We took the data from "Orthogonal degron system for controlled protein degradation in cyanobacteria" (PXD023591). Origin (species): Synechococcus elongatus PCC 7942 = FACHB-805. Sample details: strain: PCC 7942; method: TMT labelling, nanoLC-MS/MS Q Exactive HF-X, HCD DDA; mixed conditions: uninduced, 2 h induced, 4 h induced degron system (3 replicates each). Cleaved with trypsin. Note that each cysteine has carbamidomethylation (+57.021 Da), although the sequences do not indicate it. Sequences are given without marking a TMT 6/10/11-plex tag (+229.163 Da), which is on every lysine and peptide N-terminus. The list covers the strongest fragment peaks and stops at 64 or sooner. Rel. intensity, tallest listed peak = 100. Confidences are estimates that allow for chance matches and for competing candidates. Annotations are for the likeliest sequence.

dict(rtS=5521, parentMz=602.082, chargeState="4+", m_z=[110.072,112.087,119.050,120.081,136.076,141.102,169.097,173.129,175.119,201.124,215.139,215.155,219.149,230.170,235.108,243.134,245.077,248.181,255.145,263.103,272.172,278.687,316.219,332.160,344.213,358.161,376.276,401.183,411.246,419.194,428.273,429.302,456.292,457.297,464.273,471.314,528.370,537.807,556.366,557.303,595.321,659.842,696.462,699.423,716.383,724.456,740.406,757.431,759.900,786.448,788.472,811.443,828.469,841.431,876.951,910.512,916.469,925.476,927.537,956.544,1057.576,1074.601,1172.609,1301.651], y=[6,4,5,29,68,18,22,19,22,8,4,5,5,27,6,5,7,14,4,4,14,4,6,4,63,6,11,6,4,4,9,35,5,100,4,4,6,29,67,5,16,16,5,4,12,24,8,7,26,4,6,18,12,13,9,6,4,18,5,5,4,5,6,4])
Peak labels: b2 at 457.297; immonium Y at 136.076; b3 at 556.366; b1 at 344.213; a2 at 429.302; y9++ at 537.807; immonium F at 120.081; tag ion at 230.170; y13++ at 759.900; b5 at 724.456; y1 at 175.119; PA internal at 169.097; SL-CO internal at 173.129; PA-CO internal at 141.102; y7-NH3 at 811.443; y16++ at 925.476; y11++ at 659.842; y10++ at 595.321; y2 at 272.172; y14++ at 841.431; y12++ at 716.383; y7 at 828.469; y3 at 428.273; y15++ at 876.951; SL internal at 201.124; y6-NH3 at 740.406; ED internal at 245.077; y6 at 757.431; y10-NH3 at 1172.609; AY internal at 235.108; y8-NH3 at 910.512; a1 at 316.219; LED internal at 358.161; a3 at 528.370; y8 at 927.537; a5 at 696.462; b7-H2O at 956.544; LE internal at 243.134; y9 at 1074.601; LE-CO internal at 215.139; y2-NH3 at 255.145; y3-NH3 at 411.246; PAY internal at 332.160; y11-NH3 at 1301.651; PAYS internal at 419.194; immonium R-NH3 at 112.087; y9-NH3 at 1057.576; y8++ at 464.273; DF internal at 263.103; y16-H2O++ at 916.469
Sequence: NIVPAYSLEDFVASLERPR
Estimated probability: 0.99
Modified residues: only the fixed ones | Chemical formula: C106[13C]4H174N27[15N]O32 | Monoisotopic mass: 2404.2953 Da | Share of listed intensity explained: 91% | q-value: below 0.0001 | Stretches of unproven order: S14-E16